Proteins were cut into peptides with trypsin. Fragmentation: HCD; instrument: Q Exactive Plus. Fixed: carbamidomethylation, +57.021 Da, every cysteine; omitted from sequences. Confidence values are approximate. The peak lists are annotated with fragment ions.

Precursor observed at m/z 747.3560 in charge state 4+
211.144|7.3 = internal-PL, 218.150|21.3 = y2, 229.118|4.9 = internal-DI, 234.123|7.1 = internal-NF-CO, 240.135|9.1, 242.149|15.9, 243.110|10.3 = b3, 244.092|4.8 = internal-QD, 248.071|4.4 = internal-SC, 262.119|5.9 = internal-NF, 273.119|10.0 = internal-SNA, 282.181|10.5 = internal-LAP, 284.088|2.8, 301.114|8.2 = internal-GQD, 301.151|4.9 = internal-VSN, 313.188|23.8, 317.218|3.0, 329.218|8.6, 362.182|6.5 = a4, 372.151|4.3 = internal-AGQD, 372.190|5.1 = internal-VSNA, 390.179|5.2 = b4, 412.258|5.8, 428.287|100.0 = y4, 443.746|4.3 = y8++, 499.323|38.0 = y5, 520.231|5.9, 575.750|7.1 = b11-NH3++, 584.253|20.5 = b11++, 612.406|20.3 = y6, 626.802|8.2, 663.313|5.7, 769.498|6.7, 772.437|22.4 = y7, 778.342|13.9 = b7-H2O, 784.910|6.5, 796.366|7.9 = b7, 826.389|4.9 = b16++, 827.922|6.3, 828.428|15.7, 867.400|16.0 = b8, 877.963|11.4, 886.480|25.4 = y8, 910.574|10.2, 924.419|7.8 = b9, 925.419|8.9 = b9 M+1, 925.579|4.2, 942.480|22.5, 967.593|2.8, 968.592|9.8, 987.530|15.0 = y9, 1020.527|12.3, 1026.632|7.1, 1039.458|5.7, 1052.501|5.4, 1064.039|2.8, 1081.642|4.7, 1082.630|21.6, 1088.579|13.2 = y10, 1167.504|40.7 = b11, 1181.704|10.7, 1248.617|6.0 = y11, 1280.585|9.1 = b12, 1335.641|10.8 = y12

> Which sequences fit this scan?
GANFDKYAGQDIVSNASCTTNCLAPLAK
Chance of being right: 99%
Likely interfering peptide: AVAAVNGPIAQALIGK, 2+, precursor 746.95. Ions: b3 at 242.15, b4 at 313.19, y3 at 317.22, b5 at 412.26, y9 at 910.57, y10 at 967.59, y11 at 1081.64